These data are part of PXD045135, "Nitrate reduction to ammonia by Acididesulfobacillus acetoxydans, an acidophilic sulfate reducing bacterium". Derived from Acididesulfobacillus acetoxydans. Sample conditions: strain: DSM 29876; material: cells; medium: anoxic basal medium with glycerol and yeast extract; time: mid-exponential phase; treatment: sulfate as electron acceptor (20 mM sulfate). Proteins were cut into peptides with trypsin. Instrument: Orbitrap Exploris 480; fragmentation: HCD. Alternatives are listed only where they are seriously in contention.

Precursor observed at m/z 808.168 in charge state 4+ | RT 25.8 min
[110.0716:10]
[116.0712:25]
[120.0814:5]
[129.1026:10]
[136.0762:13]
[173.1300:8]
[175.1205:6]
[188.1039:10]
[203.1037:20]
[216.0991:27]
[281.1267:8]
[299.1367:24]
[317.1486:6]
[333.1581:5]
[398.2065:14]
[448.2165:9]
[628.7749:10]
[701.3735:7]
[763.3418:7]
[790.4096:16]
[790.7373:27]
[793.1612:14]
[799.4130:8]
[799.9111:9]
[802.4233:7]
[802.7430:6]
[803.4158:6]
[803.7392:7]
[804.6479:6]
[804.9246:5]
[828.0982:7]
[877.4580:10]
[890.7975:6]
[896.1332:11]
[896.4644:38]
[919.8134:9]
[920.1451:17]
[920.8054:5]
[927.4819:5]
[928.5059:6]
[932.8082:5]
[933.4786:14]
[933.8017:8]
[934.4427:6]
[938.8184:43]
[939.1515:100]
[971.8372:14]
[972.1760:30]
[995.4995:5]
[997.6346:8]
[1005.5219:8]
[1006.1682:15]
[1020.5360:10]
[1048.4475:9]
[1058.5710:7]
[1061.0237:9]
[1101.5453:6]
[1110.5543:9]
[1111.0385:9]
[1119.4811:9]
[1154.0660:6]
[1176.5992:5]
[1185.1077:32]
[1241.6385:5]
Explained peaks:
| m/z | ion |
|---|---|
| 175.1205 | y1+ +R |
| 448.2165 | y4+ +SGE |
| 763.3418 | y6+ +PW(diox) |
| 1048.4475 | y9+ +NGN |
| 1119.4811 | y10+ +A |
| 628.7749 | y11++ +H |
| 1185.1077 | y22++ |
| 790.4096 | y22+++ |
| 1241.6385 | y23++ +L |
| 828.0982 | y23+++ |
| 896.1332 | y25+++ +GF |
| 919.8134 | y26+++ +A |
| 938.8184 | y27+++ +G |
| 971.8372 | y28+++ +V |
| 1005.5219 | y29+++ +T |
| 216.0991 | b2+ +NT |
| 317.1486 | b3+ +T |
| 1176.5992 | y22-NH3++ |
| 299.1367 | b3-H2O+ |
| 398.2065 | b4-H2O+ |
| 188.1039 | a2+ |
| 333.1581 | int(GAGF) |
| 110.0716 | imm H |
| 120.0814 | imm F |
| 790.7373 | y22+++ 13C |
| 920.1451 | y26+++ 13C |
| 939.1515 | y27+++ 13C |
| 972.1760 | y28+++ 13C |
Proposed peptide: NTTVGAGFLPAHLRPIAGSLHANGNPW(diox)SGER
Assignment confidence: 40%